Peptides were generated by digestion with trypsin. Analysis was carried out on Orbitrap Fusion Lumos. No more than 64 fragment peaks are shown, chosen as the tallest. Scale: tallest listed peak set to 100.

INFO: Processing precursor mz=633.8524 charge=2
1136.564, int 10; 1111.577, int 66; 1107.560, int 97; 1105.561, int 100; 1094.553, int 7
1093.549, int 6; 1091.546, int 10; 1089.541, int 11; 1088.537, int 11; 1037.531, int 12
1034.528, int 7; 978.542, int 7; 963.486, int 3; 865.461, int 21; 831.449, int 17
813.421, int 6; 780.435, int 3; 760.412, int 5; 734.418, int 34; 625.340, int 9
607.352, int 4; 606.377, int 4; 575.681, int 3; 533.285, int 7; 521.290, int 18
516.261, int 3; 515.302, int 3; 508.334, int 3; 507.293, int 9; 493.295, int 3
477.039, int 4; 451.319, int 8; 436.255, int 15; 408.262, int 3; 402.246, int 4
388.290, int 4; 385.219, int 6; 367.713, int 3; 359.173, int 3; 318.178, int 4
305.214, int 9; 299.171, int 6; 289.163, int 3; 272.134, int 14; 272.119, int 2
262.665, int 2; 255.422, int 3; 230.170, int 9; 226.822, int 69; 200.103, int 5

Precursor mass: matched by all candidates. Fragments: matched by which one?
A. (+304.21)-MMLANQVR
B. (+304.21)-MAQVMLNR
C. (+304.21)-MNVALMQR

B, (+304.21)-MAQVMLNR.

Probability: 0.99
Annotation:
mz,ion
734.418,b4
865.461,b5
831.449,y7
436.255,b1
272.134,y2-NH3
507.293,b2
305.214,whole tag
625.340,prec-NH3^2+
533.285,y4
978.542,b6
385.219,y3-NH3
299.171,AQV internal
760.412,y6
402.246,y3
607.352,a3
289.163,y2
359.173,QVM internal
408.262,a1
516.261,y4-NH3